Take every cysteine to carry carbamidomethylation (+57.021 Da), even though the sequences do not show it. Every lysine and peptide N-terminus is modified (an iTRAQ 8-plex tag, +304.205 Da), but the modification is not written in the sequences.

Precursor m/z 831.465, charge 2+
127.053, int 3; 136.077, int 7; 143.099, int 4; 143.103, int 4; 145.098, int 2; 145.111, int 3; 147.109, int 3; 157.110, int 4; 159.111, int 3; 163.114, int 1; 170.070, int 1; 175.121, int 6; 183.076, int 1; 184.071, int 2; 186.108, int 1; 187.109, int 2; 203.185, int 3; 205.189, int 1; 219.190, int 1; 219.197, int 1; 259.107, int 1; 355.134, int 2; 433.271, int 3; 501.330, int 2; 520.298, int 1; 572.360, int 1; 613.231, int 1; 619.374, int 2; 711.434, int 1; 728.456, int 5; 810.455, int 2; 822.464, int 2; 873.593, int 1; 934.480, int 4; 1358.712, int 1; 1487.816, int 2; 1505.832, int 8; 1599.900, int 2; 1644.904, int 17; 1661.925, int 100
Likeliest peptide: QSVEADINGLRR
Chance of being right: 90%
Molecular formula: C62[13C]7H120N23[15N]O23 | Bonds covered: 6 of 11 | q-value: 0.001 | Order not shown by the fragments: E4-D6, I7-N8, G9-R11
Interpreted peaks:
y1+: 175.121
y4+: 501.330
y6+: 728.456
b1+: 433.271
b2+: 520.298
b3+: 619.374
b6+: 934.480
b11+: 1487.816
y1-H2O+: 157.110
y6-NH3+: 711.434
prec-H2O++: 822.464
prec+: 1661.925

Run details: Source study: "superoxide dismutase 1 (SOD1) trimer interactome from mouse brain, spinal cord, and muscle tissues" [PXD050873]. Sample from Mus musculus. Recorded for this sample: genotype: wild type; material: skeletal muscle; extract: bead-bound proteins from SOD1 pull-down. Protease used: trypsin. For these measurements the instrument was 5800 TOF/TOF.